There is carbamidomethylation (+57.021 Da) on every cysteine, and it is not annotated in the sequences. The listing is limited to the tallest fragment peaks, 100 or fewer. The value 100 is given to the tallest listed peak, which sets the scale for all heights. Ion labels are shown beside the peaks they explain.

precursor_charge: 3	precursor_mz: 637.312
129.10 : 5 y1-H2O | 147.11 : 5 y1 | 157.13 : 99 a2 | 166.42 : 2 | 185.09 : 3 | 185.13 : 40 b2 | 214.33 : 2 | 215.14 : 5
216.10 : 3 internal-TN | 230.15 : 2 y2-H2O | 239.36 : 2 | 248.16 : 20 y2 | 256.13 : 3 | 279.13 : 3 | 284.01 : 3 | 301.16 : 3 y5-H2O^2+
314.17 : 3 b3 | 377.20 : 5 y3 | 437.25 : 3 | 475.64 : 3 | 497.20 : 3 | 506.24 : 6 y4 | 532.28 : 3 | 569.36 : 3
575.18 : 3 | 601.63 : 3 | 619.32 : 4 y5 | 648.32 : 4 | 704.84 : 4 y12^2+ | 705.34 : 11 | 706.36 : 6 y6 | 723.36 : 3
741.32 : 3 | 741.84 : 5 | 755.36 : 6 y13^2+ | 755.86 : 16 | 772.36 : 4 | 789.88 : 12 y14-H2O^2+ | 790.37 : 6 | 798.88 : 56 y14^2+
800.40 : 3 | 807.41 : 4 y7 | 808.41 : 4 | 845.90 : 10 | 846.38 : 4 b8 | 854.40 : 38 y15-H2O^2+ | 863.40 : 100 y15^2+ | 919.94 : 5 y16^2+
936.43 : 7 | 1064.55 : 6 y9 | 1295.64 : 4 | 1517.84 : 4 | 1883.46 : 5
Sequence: ALESTNTEKETSLEETK, 99%
Mods: none | Formula: C78H132N20O35 | Monoisotopic mass: 1908.9164 Da | Intensity explained: 77% | Source protein: E3 ubiquitin-protein ligase HUWE1 (HUWE1, Q7Z6Z7) | Residues: 1725-1741 | Protein's organism: Homo sapiens | Order not shown by the fragments: N6-E8, K9-E10

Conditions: Species of origin: Homo sapiens. Fragmentation method: HCD.